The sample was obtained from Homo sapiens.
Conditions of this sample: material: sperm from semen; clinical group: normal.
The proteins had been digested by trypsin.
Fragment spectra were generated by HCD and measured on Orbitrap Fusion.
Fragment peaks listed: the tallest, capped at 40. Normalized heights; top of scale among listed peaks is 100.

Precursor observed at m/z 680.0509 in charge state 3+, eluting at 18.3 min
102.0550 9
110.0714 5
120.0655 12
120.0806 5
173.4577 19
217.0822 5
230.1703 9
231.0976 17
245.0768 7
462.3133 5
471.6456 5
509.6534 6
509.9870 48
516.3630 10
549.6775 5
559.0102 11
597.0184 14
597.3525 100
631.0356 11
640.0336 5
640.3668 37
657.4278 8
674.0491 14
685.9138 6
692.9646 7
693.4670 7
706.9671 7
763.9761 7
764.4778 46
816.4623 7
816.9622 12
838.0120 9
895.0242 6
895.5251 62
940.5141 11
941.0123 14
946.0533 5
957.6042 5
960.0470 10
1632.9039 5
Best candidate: [TMT6plex]-SK[TMT6plex]K[TMT6plex]PAGGVDFDET - high
Formula: C82[13C]12H151N18[15N]3O28 | Share of listed intensity explained: 37% | Bonds covered: 7 of 12 | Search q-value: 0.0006 | Source protein: Protein PAXX (PAXX, Q9BUH6) | Precursor neutral mass: 2037.131 Da | Residues the ladder does not order: S1-K3, P4-G7
Identified fragments:
m/z 120.0655: y1+
m/z 516.3630: b3++
m/z 657.4278: b7++
m/z 706.9671: b8++
m/z 764.4778: b9++
m/z 838.0120: b10++
m/z 895.5251: b11++
m/z 960.0470: b12++
m/z 102.0550: y1-H2O+
m/z 231.0976: y2-H2O+
m/z 674.0491: p-H2O+++
m/z 120.0806: Imm-F
m/z 230.1703: intact tag